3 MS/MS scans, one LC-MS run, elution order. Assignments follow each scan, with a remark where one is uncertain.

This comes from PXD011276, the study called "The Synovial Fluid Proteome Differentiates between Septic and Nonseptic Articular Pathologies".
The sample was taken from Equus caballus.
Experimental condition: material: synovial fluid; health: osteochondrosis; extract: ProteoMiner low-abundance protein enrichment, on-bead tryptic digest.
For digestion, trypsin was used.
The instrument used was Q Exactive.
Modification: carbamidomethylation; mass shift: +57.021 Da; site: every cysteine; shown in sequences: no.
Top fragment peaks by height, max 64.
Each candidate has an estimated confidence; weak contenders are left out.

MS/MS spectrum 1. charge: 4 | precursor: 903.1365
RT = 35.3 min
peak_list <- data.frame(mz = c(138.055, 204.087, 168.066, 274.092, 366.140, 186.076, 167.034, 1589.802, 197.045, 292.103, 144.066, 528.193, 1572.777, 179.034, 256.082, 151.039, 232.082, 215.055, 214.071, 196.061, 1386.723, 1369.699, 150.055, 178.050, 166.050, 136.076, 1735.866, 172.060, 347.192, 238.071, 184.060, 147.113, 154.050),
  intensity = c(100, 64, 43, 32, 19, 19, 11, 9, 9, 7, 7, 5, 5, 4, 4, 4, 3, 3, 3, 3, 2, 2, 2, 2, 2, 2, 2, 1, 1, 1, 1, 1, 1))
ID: no reliable match

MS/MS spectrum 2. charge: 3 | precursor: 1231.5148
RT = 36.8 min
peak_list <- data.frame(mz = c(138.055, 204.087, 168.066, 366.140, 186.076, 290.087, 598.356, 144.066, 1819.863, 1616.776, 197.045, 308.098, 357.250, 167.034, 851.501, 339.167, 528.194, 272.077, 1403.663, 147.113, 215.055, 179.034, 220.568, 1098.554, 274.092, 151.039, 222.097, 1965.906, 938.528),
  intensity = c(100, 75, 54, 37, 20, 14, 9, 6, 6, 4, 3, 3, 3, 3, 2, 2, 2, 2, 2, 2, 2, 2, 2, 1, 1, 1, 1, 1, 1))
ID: N[Glycan:HexNAc4Hex5Fuc1NeuGc1]VSSMCSPNSPVPIK (high)
Mods: an N-glycan of composition HexNAc4Hex5Fuc1NeuGc1 on N1
Protein's organism: Equus caballus
Fragment annotation: 138.055 -> ox HexNAc fragment | 144.066 -> ox HexNAc fragment | 147.113 -> y1 | 168.066 -> ox HexNAc-2H2O | 186.076 -> ox HexNAc-H2O | 204.087 -> ox HexNAc | 290.087 -> ox NeuGc-H2O | 308.098 -> ox NeuGc | 357.250 -> y3 | 366.140 -> ox HexHexNAc | 528.194 -> ox Hex2HexNAc | 851.501 -> y8 | 938.528 -> y9 | 1098.554 -> y10 | 1403.663 -> y13 | 1616.776 -> Y0 | 1819.863 -> Y1 | 1965.906 -> Y1+Fuc

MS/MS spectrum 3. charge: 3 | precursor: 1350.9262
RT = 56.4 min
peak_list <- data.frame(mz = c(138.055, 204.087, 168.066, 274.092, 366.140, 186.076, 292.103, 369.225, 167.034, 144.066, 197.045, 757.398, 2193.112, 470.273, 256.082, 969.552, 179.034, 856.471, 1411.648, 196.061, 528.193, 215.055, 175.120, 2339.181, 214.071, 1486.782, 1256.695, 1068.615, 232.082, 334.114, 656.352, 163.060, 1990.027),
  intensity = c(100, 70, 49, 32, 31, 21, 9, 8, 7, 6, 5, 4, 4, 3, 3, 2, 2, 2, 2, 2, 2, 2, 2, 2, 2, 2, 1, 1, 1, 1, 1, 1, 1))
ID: FIN[Glycan:HexNAc4Hex5Fuc1NeuAc1]ETESTVIVTWTPPR selected as M+1 (high)
Mods: an N-glycan of composition HexNAc4Hex5Fuc1NeuAc1 on N3
Protein's organism: Equus caballus
Fragment annotation: 138.055 -> ox HexNAc fragment | 144.066 -> ox HexNAc fragment | 168.066 -> ox HexNAc-2H2O | 175.120 -> y1 | 186.076 -> ox HexNAc-H2O | 204.087 -> ox HexNAc | 274.092 -> ox NeuAc-H2O | 292.103 -> ox NeuAc | 366.140 -> ox HexHexNAc | 369.225 -> y3 | 470.273 -> y4 | 528.193 -> ox Hex2HexNAc | 656.352 -> y5 | 757.398 -> y6 | 856.471 -> y7 | 969.552 -> y8 | 1068.615 -> y9 | 1256.695 -> y11 | 1486.782 -> y13 | 1990.027 -> Y0 | 2193.112 -> Y1 | 2339.181 -> Y1+Fuc